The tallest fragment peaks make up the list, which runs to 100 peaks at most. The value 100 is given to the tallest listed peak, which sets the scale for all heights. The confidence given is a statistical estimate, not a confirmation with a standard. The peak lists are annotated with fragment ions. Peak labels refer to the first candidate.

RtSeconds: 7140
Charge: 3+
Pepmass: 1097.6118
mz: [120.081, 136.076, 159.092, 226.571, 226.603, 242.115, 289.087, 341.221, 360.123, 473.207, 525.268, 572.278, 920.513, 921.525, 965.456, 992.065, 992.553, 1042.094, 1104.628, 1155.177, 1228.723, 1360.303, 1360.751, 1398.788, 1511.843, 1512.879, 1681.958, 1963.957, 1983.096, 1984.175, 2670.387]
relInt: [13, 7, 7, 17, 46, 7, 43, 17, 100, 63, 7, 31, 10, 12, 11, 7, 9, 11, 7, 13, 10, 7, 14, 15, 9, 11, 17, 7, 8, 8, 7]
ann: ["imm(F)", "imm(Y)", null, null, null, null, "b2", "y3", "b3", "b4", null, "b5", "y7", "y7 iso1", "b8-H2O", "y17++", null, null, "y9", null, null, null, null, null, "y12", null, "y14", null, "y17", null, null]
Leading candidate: [Formyl]-MEALVYTFLLVSTLGIIFFAIFFREPPK
Estimated confidence: toss-up

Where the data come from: The sample under study is from Arabidopsis thaliana. Sample conditions: strain: Col-0; genotype: wild type; treatment: 15N metabolic labelling. Proteins were cut into peptides with trypsin. Acquisition: HCD on Orbitrap Exploris 240.